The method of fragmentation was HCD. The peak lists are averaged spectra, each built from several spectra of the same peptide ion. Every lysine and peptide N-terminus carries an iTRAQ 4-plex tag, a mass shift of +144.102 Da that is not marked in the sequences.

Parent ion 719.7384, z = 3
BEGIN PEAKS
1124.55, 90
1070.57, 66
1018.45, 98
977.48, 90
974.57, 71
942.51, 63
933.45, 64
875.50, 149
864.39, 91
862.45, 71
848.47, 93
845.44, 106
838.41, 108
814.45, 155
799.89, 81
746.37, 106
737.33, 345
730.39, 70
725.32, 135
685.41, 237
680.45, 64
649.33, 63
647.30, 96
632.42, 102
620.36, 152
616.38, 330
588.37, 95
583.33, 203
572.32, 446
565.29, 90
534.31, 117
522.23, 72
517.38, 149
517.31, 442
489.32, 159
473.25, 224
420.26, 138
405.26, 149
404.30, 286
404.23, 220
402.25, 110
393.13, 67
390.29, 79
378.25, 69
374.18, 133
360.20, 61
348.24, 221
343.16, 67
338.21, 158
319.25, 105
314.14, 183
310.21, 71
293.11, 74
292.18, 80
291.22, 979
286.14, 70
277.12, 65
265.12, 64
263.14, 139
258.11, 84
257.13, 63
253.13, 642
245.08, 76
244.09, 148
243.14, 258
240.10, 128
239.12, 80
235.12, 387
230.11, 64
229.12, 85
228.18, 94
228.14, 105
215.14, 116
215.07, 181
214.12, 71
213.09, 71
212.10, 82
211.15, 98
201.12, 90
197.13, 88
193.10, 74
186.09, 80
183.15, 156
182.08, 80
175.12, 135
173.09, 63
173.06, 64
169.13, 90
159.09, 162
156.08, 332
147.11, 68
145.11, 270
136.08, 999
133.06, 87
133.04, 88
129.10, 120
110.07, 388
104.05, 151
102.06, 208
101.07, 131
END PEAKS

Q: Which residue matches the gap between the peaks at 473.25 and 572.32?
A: Peak-to-peak difference 99.07; matches valine (V), residue mass 99.07.

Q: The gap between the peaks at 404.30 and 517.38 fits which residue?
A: The gap equals 113.08 and corresponds to leucine or isoleucine (L/I), which has a residue mass of 113.08.

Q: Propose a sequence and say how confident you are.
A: NDVVIEQQLVNEDILK (99%)

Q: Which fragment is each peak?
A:
291.22: y1
404.30: y2
517.38: y3
632.42: y4
875.50: y6
974.57: y7
374.18: b2
473.25: b3
572.32: b4
685.41: b5
814.45: b6
942.51: b7
1070.57: b8
101.07: Q immonium
102.06: E immonium
145.11: whole tag

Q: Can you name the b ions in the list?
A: b2, b3, b4, b5, b6, b7 and b8.

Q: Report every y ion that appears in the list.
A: y1, y2, y3, y4, y6 and y7.

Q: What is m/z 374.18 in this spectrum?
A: Identity of m/z 374.18: b2 - the first 2 residues (ND), charge 1+.